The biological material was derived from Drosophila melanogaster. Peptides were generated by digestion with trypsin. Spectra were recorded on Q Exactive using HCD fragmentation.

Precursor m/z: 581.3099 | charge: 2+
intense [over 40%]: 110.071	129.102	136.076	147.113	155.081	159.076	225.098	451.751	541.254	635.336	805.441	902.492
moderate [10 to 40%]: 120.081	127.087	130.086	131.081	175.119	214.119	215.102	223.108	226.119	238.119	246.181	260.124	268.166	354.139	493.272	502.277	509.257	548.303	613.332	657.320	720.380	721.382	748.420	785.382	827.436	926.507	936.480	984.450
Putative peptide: SATPGISGSSAVK
Match confidence: almost certain
Close rivals: n/a
Calculated monoisotopic mass: 1160.6037 Da; Precursor error: +1.3 ppm; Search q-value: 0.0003; From protein: Lamin-C (LamC, Q03427); Organism: Drosophila melanogaster; Order not shown by the fragments: S1-A2, G8-A11
Peaks accounted for:
mz,ion
451.751,y10^2
902.492,y10
635.336,y7
155.081,internal PG
159.076,b2
805.441,y9
129.102,y1-18
147.113,y1
131.081,a2
748.420,y8
260.124,b3
130.086,y1-17
548.303,y6
127.087,internal PG-28
268.166,internal PGI
493.272,y11-18^2
246.181,y2
502.277,y11^2